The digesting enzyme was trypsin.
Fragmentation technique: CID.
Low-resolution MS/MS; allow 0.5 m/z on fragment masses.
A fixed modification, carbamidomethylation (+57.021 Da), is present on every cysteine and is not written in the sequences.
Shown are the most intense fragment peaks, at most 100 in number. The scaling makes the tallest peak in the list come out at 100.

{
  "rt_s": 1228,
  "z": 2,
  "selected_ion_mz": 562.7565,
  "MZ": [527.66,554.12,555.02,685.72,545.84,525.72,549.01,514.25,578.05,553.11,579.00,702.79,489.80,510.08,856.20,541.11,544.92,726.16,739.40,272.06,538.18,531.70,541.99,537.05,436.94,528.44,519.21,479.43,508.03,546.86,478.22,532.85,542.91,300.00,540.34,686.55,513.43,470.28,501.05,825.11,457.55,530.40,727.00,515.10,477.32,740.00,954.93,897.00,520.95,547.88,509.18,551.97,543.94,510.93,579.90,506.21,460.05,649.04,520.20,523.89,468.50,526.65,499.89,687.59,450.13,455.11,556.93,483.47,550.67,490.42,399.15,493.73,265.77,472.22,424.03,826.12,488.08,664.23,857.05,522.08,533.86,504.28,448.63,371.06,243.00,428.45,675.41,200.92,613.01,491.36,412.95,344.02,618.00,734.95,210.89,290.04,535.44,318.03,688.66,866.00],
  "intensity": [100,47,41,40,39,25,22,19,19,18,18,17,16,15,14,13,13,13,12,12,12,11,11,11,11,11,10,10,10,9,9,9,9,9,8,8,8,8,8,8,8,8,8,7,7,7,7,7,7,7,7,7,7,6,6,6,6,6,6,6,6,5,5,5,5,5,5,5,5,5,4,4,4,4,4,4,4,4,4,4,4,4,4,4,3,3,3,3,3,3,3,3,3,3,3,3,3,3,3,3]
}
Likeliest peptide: VAEVM(+15.99)AAM(+15.99)DR - very strong
Explained intensity: 13% | Backbone bonds with an ion: 5 of 9 | Neutral mass: 1123.498 Da | Residues the ladder does not order: V1-E3, M8-R10
Explained peaks: {"272.06": "a3", "300.00": "b3", "371.06": "a4", "399.15": "b4", "436.94": "y3", "508.03": "y4", "545.84": "b5", "546.86": "b5+i", "726.16": "y6", "727.00": "y6+i", "825.11": "y7", "826.12": "y7+i"}